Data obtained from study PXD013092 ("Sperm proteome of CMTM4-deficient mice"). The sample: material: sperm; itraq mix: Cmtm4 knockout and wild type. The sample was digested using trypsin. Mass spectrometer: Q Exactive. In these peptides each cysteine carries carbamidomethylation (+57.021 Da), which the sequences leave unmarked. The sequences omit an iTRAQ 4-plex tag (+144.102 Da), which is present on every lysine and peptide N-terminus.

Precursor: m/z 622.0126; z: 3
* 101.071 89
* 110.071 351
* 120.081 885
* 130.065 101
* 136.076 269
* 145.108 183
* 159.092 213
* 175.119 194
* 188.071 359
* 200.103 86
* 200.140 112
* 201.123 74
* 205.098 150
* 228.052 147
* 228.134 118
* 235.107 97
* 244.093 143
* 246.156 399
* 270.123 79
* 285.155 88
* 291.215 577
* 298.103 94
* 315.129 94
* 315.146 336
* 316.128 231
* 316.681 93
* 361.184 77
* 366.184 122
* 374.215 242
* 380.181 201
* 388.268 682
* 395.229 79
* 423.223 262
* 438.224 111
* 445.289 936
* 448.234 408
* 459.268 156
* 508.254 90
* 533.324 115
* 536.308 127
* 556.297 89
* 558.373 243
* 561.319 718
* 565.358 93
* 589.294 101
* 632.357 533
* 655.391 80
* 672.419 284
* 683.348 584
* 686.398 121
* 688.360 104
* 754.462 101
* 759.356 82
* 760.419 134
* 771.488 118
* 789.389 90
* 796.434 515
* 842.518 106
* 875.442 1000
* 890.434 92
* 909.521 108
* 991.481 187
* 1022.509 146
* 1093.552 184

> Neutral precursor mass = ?
1863.016 Da, i.e. (m/z − 1.00728) × 3.

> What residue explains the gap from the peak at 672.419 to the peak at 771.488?
Gap: 99.069 | Match: valine (V) | Residue mass: 99.068

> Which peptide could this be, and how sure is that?
MTALAQDFAVNLGPK
How sure: very strong

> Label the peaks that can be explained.
875.44	b(7)
445.29	y(3)
120.08	immonium F
561.32	b(4)
388.27	y(2)
291.22	y(1)
632.36	b(5)
448.23	b(3)
672.42	y(5)
558.37	y(4)
1093.55	b(9)
145.11	intact tag
1022.51	b(8)
244.09	internal-QD
760.42	b(6)
771.49	y(6)
228.13	internal-NL
533.32	a(4)
200.14	internal-NL-CO
842.52	y(7)
754.46	y(6)-NH3
315.13	internal-AQD
101.07	immonium Q
285.16	internal-AVN
200.10	internal-AQ
655.39	y(5)-NH3